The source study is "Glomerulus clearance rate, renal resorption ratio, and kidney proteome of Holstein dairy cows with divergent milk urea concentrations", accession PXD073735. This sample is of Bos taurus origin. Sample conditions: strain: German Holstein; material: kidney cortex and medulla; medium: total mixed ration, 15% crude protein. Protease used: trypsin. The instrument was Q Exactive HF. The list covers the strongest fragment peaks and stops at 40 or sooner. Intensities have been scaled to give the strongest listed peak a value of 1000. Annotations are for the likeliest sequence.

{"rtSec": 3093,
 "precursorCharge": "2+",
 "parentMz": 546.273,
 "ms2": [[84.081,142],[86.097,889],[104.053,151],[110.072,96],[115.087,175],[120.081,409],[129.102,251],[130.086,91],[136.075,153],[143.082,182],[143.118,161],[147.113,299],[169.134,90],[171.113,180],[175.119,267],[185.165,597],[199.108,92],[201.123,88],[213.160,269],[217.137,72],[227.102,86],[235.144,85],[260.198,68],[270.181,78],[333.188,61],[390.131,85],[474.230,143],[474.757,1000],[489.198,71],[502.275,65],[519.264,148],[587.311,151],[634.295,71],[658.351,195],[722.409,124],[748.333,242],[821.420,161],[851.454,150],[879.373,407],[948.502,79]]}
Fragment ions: 175.119 is y1+ +R | 333.188 is y3+ +SA | 519.264 is y4+ +W | 634.295 is y5+ +D | 748.333 is y6+ +N | 879.373 is y7+ +M | 213.160 is b2+ +VL | 185.165 is a2+ | 86.097 is immonium L/I | 104.053 is immonium M
Peptide matches:
- VLMNDWSAR	good
Modifications: none | Theoretical neutral mass: 1090.5230 Da | Share of listed intensity explained: 38% | Bond coverage: 6 of 8 | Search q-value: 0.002 | Peptide ends: one end was not made by the enzyme | Stretches of unproven order: V1-L2, S7-A8